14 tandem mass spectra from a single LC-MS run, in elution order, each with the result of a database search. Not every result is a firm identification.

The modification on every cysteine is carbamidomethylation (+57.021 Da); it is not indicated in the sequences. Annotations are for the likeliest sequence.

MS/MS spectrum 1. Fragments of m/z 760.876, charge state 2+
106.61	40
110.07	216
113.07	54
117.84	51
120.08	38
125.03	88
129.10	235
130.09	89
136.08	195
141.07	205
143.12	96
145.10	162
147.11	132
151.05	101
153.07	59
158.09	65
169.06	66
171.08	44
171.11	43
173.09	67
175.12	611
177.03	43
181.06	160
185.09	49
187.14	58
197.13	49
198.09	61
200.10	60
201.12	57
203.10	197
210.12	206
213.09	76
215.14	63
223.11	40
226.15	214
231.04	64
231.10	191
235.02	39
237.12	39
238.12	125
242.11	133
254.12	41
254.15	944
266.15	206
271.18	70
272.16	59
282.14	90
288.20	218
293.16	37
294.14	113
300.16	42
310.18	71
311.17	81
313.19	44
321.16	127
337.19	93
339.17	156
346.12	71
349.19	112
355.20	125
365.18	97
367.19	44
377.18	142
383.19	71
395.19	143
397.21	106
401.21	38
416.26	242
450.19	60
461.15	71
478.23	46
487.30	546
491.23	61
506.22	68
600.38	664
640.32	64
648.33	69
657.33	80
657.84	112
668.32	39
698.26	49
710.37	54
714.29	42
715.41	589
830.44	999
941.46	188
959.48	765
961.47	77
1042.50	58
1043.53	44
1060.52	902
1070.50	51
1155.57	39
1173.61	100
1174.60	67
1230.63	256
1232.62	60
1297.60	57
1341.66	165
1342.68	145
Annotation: no ion series assigned
Peptide candidates: none found

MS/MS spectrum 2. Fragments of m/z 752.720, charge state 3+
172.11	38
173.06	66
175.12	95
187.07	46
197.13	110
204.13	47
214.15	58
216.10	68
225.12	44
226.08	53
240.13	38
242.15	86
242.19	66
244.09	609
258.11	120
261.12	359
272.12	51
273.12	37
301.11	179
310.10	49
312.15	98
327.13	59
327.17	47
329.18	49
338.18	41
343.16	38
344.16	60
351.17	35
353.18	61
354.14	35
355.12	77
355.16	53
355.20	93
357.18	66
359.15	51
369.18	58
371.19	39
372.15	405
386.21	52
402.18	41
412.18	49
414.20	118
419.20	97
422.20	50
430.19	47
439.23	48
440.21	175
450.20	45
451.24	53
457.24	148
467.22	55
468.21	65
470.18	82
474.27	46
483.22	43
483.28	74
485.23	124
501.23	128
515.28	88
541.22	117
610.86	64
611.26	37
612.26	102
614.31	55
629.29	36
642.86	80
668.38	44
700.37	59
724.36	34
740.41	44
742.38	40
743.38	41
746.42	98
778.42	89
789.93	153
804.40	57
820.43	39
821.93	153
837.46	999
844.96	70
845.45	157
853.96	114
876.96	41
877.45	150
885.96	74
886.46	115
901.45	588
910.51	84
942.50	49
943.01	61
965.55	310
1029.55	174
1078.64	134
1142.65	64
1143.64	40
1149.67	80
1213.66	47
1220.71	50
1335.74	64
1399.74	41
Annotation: no ion series assigned
Peptide candidates: unidentified

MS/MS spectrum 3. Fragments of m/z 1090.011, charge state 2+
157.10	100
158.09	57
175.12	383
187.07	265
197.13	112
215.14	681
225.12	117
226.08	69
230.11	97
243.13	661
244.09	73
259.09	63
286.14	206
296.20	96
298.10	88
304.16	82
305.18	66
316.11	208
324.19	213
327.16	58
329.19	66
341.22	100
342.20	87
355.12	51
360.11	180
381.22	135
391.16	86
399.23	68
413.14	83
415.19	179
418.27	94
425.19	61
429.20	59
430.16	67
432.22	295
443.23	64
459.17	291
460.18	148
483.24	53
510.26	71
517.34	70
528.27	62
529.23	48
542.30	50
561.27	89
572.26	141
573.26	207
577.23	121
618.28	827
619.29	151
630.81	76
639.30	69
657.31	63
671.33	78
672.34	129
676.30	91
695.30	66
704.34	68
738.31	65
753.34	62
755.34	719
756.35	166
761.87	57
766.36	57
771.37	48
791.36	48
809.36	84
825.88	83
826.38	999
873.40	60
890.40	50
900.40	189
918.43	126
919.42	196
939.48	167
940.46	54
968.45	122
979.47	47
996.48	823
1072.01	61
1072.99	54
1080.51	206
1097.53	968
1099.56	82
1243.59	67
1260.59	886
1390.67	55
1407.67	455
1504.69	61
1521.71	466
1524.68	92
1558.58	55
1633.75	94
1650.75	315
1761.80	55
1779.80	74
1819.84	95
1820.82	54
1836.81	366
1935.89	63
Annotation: no ion series assigned
Peptide candidates: unknown

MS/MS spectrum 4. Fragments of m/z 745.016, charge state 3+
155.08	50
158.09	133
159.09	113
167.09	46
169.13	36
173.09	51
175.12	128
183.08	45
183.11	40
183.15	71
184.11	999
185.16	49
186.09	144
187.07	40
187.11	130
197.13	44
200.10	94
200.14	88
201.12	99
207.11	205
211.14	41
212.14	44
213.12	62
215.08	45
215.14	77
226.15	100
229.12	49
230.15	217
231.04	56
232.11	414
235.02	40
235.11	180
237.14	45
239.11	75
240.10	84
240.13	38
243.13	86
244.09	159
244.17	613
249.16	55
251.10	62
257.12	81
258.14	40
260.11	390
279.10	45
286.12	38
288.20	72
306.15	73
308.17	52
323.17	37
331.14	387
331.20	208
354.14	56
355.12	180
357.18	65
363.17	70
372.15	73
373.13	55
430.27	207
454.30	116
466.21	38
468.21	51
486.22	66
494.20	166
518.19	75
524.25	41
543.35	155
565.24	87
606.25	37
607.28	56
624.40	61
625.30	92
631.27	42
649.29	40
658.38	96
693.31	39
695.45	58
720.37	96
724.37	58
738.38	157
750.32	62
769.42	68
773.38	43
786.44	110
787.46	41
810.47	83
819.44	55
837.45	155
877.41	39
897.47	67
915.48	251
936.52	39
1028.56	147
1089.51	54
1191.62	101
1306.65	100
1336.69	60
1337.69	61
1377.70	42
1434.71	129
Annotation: no ion series assigned
Peptide candidates: no peptide assigned

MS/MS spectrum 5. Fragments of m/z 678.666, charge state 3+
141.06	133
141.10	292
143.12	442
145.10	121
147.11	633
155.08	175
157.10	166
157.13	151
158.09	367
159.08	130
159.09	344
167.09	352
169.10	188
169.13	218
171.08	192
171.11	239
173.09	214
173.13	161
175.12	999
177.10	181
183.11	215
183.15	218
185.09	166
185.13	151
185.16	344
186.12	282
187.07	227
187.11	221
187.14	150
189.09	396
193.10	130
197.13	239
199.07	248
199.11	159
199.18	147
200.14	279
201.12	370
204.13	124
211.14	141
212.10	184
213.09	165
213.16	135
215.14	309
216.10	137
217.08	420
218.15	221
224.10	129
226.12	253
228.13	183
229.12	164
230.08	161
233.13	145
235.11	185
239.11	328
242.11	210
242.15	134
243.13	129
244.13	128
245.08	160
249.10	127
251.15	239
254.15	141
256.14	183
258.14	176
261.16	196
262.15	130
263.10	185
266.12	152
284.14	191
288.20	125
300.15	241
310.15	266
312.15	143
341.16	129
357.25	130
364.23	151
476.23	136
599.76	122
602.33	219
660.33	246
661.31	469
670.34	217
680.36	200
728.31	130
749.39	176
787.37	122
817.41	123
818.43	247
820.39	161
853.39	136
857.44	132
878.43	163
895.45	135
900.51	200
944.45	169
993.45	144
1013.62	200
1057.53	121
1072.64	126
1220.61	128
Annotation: no ion series assigned
Peptide candidates: unassigned

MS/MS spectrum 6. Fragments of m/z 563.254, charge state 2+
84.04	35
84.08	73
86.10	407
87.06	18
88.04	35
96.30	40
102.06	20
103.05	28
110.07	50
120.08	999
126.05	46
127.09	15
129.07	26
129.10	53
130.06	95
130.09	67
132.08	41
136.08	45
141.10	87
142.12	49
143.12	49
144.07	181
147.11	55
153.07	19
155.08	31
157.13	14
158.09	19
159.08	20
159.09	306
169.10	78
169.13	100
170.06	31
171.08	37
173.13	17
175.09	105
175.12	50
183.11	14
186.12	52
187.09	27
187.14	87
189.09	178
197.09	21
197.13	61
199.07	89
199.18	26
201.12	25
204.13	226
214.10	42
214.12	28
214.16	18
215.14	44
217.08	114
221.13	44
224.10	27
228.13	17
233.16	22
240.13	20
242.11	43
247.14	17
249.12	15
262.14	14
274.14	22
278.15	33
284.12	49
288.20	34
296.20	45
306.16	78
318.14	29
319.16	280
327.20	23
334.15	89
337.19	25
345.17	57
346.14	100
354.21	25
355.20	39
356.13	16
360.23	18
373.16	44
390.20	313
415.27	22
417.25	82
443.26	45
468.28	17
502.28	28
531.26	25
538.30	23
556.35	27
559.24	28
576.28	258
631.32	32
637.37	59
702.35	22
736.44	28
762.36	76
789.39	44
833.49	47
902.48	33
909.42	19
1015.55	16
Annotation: no ion series assigned
Peptide candidates: unknown

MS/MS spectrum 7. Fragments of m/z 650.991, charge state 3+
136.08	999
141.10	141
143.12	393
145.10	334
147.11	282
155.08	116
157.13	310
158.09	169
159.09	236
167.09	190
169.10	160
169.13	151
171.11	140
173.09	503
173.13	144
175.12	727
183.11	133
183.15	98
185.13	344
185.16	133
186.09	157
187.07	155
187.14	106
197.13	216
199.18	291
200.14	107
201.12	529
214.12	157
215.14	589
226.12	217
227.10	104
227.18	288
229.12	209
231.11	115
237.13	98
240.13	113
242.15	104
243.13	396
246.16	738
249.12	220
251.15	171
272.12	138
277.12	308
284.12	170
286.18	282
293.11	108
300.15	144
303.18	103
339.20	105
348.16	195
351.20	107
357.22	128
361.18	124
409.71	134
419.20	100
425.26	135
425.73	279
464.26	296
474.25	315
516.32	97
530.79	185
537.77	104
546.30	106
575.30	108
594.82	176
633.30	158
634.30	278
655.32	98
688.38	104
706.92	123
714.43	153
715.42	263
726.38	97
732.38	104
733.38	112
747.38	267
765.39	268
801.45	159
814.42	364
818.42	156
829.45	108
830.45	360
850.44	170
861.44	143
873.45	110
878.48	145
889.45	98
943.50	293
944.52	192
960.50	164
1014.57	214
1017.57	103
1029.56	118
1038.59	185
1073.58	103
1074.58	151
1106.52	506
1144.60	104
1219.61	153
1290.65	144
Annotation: 136.08 Y immonium; 158.09 y1-NH3; 175.12 y1; 215.14 a2; 243.13 b2; 425.26 y3; 814.42 y6; 1106.52 y8; 1219.61 y9; 1290.65 y10
Peptide candidates: {"LEFEAAAIYEYPEHLR": "85%"}
Share of listed intensity explained: 20%
Bond coverage: 7 of 15
Source protein: Excinuclease cho (cho, Q8XDZ7)

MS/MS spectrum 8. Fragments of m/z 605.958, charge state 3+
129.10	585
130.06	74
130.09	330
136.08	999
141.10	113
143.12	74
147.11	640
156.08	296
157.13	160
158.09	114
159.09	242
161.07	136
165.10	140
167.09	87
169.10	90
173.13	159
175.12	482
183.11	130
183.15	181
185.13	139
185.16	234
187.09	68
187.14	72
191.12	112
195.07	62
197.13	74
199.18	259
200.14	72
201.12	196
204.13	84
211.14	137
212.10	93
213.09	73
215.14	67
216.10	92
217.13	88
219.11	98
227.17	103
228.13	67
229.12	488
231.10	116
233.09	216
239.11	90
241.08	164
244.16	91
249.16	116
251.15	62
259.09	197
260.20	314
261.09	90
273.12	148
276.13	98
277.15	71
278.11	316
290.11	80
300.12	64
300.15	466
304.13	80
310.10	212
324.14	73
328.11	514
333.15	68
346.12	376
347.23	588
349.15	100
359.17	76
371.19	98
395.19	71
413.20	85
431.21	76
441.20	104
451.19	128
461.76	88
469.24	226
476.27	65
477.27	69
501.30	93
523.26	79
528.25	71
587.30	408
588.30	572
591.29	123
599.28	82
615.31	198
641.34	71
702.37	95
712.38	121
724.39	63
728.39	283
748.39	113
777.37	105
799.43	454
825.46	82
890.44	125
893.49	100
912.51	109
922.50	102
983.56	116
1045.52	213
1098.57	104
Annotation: 136.08 Y immonium; 156.08 y1; 159.09 W immonium; 251.15 y2-H2O; 261.09 b2-NH3; 278.11 b2; 349.15 b3; 523.26 y9++; 587.30 y10++; 748.39 y6; 1045.52 y9
Peptide candidates: {"YNAFFQPAEGVHWLH": "55%"}

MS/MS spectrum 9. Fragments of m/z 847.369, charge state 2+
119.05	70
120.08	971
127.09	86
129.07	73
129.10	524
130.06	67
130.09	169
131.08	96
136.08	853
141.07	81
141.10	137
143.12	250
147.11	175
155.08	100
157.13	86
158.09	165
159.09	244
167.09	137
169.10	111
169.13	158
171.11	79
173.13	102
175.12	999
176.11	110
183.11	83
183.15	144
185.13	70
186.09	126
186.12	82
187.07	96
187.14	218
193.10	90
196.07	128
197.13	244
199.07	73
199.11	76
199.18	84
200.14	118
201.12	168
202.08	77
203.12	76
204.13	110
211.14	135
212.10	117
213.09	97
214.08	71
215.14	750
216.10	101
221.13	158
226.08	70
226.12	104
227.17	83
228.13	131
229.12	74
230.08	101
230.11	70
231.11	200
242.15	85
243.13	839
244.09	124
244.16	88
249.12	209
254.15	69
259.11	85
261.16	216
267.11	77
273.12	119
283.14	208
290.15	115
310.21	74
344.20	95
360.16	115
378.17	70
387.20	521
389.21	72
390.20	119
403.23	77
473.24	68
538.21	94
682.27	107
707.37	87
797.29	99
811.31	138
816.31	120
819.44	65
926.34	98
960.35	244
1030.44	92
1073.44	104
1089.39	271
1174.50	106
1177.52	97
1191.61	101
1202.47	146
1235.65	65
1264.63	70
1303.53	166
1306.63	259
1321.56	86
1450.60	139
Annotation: no ion series assigned
Peptide candidates: no confident match

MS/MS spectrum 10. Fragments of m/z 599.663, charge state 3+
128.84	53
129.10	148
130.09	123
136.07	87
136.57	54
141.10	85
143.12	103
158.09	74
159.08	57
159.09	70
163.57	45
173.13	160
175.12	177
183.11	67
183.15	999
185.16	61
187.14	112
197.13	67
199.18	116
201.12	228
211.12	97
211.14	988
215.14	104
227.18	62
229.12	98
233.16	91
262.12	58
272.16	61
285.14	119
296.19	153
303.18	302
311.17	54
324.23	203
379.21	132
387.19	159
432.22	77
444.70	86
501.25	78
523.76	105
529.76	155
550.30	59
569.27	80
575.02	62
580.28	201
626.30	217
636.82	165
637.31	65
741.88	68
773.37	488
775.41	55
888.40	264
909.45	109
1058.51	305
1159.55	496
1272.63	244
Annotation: no ion series assigned
Peptide candidates: no reliable match

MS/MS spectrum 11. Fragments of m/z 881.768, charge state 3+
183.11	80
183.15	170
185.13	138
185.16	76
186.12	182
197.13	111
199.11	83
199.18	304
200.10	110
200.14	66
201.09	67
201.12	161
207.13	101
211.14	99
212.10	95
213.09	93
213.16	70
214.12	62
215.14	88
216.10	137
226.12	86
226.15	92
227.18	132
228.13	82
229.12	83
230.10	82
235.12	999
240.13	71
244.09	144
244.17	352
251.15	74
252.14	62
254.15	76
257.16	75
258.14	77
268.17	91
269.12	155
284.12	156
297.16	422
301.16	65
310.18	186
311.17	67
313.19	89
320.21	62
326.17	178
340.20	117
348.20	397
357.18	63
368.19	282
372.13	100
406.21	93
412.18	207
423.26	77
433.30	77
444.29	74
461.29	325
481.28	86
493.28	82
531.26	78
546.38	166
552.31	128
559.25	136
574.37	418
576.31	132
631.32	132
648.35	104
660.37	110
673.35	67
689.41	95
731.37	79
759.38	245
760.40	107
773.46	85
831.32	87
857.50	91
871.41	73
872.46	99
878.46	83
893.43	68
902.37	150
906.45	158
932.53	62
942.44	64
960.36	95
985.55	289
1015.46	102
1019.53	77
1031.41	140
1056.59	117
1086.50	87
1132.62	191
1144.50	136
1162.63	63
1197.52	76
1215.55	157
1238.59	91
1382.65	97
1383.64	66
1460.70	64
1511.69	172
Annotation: no ion series assigned
Peptide candidates: no confident match

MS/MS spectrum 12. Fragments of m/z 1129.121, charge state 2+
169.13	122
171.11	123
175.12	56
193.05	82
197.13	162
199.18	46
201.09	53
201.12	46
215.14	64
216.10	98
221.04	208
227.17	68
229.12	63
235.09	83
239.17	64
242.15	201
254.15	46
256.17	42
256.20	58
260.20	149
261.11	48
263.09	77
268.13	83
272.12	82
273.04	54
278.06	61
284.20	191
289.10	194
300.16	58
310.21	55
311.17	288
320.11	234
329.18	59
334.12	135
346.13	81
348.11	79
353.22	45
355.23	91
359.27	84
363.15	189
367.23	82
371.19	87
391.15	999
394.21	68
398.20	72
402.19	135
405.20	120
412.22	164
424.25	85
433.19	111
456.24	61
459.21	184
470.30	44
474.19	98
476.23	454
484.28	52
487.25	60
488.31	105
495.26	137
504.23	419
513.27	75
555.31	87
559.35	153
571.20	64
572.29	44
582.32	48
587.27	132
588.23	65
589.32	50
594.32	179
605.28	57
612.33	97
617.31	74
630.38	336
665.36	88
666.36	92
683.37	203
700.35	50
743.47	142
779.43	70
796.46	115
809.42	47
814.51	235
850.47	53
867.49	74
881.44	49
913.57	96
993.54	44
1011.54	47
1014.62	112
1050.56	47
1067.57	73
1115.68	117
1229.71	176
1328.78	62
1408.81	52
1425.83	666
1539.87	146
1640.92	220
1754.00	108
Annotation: no ion series assigned
Peptide candidates: not identified

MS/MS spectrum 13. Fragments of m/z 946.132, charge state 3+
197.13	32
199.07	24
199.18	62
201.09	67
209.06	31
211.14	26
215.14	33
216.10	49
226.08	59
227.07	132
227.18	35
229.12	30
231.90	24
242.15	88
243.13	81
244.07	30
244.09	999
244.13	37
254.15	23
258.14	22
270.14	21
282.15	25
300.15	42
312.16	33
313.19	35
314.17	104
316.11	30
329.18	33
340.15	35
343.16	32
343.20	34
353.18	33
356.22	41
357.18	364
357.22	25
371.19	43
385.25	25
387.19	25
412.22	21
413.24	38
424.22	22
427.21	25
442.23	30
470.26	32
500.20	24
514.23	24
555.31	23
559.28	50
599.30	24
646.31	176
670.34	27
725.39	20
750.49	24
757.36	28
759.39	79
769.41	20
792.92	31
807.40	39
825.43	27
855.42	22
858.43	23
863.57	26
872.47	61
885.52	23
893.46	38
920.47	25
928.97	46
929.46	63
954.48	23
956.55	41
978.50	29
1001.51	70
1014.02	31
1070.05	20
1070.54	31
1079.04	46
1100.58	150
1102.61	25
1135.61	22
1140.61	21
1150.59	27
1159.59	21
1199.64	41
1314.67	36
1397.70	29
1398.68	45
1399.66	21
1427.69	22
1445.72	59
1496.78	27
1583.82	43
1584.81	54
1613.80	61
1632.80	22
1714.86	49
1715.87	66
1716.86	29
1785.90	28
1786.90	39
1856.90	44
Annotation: no ion series assigned
Peptide candidates: unassigned

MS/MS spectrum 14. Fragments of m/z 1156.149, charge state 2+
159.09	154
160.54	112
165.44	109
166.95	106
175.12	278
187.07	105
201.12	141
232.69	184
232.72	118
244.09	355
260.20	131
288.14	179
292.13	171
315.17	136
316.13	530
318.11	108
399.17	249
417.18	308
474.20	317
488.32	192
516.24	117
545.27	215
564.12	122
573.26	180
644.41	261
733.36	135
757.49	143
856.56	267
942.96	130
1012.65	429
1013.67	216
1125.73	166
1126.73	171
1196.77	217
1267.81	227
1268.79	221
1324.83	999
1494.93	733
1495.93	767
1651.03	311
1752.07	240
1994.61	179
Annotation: no ion series assigned
Peptide candidates: unidentified

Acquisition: The sample material stems from Escherichia coli. Digestion protease: trypsin. Fragmentation by HCD; spectra measured on Q Exactive.